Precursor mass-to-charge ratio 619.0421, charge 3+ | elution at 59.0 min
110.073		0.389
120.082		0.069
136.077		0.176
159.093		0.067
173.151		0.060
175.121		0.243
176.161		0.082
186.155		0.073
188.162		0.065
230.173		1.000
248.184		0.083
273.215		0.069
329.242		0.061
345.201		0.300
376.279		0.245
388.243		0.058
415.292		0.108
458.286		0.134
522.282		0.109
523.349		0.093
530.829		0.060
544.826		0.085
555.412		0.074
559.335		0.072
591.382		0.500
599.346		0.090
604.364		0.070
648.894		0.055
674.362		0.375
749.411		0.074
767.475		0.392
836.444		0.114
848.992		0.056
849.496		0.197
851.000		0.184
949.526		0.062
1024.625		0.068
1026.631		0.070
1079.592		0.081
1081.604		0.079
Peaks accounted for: 376.279 -> y1 +K[+229.1629] | 523.349 -> y2 +F | 767.475 -> y4 +PF | 591.382 -> y6^2 +GK[+229.1629] | 648.894 -> y7^2 +N[+0.9840] | 345.201 -> b1 +[+229.1629]-D | 458.286 -> b2 +I | 559.335 -> b3 +T | 674.362 -> b4 +N[+0.9840] | 544.826 -> b6^2 +GK[+229.1629] | 120.082 -> imm F | 230.173 -> tag ion
Suggested sequence: [+229.1629]-DITN[+0.9840]GK[+229.1629]PFFK[+229.1629] [high]
Modifications: a TMT 6/10/11-plex tag on the N-terminus, deamidation on N4, a TMT 6/10/11-plex tag on K6 and a TMT 6/10/11-plex tag on K10 | Chemical formula: C79[13C]12H142N15[15N]3O22 | Theoretical neutral mass: 1854.0860 Da | Matched intensity: 53% | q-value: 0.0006 | Neutral mass: 1854.104 Da | Order not fixed by the main ion series: G5-K6, P7-F8

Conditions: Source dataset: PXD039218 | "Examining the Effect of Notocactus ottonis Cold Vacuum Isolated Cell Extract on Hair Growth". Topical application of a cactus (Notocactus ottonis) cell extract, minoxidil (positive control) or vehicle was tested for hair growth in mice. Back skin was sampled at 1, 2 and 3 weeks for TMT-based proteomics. Recorded for this sample: organism: Mus musculus; material: skin; treatment: vehicle (propylene glycol, ethanol, water); time: 1 week; fraction: 4. The sample was digested using trypsin. Instrument used: Q Exactive. Fragmentation used: HCD.